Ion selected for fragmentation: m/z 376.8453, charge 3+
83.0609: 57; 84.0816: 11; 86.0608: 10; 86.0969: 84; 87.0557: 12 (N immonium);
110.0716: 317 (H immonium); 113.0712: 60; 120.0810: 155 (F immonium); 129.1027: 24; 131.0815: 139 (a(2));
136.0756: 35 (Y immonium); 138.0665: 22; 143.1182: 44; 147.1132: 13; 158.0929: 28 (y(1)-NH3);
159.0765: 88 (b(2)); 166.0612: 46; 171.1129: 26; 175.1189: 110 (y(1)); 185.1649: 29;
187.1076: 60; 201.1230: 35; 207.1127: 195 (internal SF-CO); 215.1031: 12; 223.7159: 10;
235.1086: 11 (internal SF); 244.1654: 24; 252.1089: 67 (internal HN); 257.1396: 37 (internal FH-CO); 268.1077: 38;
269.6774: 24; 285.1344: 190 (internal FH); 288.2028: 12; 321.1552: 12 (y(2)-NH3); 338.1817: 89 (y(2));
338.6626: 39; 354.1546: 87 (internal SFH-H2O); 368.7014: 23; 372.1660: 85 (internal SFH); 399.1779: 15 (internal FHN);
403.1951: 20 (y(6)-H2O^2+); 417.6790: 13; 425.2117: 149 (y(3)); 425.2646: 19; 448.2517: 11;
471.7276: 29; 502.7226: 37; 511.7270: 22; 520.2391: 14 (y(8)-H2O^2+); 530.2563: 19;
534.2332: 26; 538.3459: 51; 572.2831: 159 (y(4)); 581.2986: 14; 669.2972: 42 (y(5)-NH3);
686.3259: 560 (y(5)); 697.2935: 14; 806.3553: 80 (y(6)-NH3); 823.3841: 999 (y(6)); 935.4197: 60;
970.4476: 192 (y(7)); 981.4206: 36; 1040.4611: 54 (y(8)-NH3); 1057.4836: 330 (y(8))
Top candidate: ASFHNFSYR (near certain, 99%)
Molecular formula: C52H69N15O14
Mass error: -0.7 ppm
Share of listed intensity explained: 80%
Bonds covered: 8 of 8
Order not shown by the fragments: none

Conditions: The origin of the sample is Arabidopsis thaliana. The digest was prepared with trypsin. MS/MS acquired on Q Exactive HF. Peaks come from MaxQuant's processed lists, in which most multiply charged fragments are given as 1+.